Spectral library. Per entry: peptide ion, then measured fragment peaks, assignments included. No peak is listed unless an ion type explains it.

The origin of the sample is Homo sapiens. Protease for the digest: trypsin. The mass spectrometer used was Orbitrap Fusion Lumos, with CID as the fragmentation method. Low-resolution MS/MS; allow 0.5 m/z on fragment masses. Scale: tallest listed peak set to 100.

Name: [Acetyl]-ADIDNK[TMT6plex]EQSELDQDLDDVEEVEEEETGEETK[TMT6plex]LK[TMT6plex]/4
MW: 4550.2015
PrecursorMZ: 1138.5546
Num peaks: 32
632.1 9 y7(2+)
682.5 11 y8(2+)
757.9 10 b11(2+)
928.5 29 b6
929.6 10 b6 isotope
937.0 9 b14(2+)
940.5 42 y12(2+)
1013.4 15 y22(3+)
1050.9 10 b16(2+) or y23(3+)
1054.8 37 y14(2+)
1057.7 14 b7
1094.0 16 y24(3+)
1119.1 82 y15(2+)
1168.5 18 y16(2+) or b8-NH3
1185.6 30 b8
1186.6 12 b8 isotope
1222.7 10 b19(2+)
1226.1 46 y17(2+)
1272.7 10 b9
1283.8 100 y18(2+)
1287.4 9 b20(2+)
1340.1 44 y19(2+)
1397.8 73 y20(2+)
1401.6 27 b10
1461.9 18 y21(2+)
1514.8 23 b11
1515.9 9 b11 isotope
1519.3 54 y22(2+)
1575.9 17 y23(2+)
1629.7 14 b12
1683.9 8 y25(2+)
1757.8 13 b13
How sure: confident

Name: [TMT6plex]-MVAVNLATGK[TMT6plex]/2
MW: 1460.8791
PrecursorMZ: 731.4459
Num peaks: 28
361.2 48 b1
376.3 16 y1
432.3 12 a2
433.3 38 y2
460.3 59 b2
516.4 8 y3-H2O
531.4 64 b3
534.3 50 y3
602.4 11 a4
605.4 63 y4
630.4 63 b4
701.4 9 y5-NH3
718.5 35 y5
719.5 15 y5 isotope
722.4 67 precursor-H2O(2+)
744.4 45 b5
745.4 13 b5 isotope
815.5 10 y6-NH3
832.5 100 y6
833.5 12 y6 isotope
857.5 69 b6
928.5 56 b7
931.6 46 y7
1002.6 95 y8
1003.6 20 y8 isotope
1029.6 33 b8
1086.5 12 b9
1101.7 52 y9
How sure: confident